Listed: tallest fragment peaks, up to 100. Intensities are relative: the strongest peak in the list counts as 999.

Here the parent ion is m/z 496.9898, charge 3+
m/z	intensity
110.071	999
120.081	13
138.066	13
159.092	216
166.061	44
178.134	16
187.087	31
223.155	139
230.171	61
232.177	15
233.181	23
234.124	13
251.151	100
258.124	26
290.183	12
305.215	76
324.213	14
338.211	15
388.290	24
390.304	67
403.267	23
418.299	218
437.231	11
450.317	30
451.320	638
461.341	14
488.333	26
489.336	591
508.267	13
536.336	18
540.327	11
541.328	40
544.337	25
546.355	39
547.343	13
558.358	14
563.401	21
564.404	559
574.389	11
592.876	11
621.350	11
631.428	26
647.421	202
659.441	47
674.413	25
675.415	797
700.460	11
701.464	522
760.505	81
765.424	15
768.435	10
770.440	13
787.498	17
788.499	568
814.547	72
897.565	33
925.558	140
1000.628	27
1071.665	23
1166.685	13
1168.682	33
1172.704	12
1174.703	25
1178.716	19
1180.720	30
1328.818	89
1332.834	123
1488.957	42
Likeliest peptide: [TMTpro]-IAWIHIK[TMTpro] [almost certain]
Error: +0.1 ppm | Share of listed intensity explained: 85% | Bonds covered: 6 of 6 | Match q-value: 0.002 | Specificity: one end was not made by the enzyme
Peak identities:
* 451.320 = y1 +K[TMTpro]
* 564.404 = y2 +I
* 701.464 = y3 +H
* 814.547 = y4 +I
* 1000.628 = y5 +W
* 1071.665 = y6 +A
* 536.336 = y6++
* 418.299 = b1 +[TMTpro]-I
* 489.336 = b2 +A
* 675.415 = b3 +W
* 788.499 = b4 +I
* 925.558 = b5 +H
* 390.304 = a1
* 461.341 = a2
* 647.421 = a3
* 760.505 = a4
* 897.565 = a5
* 1488.957 = precursor
* 223.155 = IH-CO internal
* 251.151 = IH internal
* 258.124 = AW internal
* 437.231 = WIH internal
* 508.267 = AWIH internal
* 110.071 = imm H
* 159.092 = imm W
* 305.215 = intact tag

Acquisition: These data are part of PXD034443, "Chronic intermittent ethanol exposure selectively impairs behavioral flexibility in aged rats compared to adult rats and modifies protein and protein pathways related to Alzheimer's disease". Sample origin: Rattus norvegicus. The proteins were cleaved with trypsin. Note that the instrument was Q Exactive HF.